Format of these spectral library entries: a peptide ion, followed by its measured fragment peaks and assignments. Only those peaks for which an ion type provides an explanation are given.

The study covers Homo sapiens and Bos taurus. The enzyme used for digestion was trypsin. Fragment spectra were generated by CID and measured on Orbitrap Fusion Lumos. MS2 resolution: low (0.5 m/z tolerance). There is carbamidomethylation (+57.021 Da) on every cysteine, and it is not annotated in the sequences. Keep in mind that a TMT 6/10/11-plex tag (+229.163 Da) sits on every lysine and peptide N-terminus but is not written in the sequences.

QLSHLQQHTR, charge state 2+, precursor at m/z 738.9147
(358.2 681)(b1) (471.3 397)(b2) (558.3 351)(b3)
(652.3 237)(y5-NH3) (667.4 228)(a4) (669.4 360)(y5)
(677.4 292)(b4-H2O) (695.4 999)(b4) (696.3 450)(b4 iso1)
(729.8 404)(parent-H2O(2+)) (782.4 310)(y6) (808.4 319)(b5)
(919.4 505)(y7) (936.5 276)(b6) (937.5 211)(b6 iso1)
(1006.5 731)(y8) (1007.4 493)(y8 iso1) (1064.5 263)(b7)
(1119.5 562)(y9)
How sure: 0.99

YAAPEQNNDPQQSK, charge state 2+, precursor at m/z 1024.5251
(464.3 135)(b2) (507.4 109)(a3) (535.3 246)(b3)
(591.3 133)(y3) (761.3 179)(b5) (816.4 999)(y5)
(817.4 502)(y5 iso1) (889.6 58)(b6) (1003.5 72)(b7)
(1016.3 91)(parent-NH3(2+)) (1232.4 579)(b9) (1233.5 277)(b9 iso1)
(1457.5 101)(b11) (1513.6 266)(y11) (1585.7 107)(b12)
(1644.8 70)(a13)
How sure: 0.99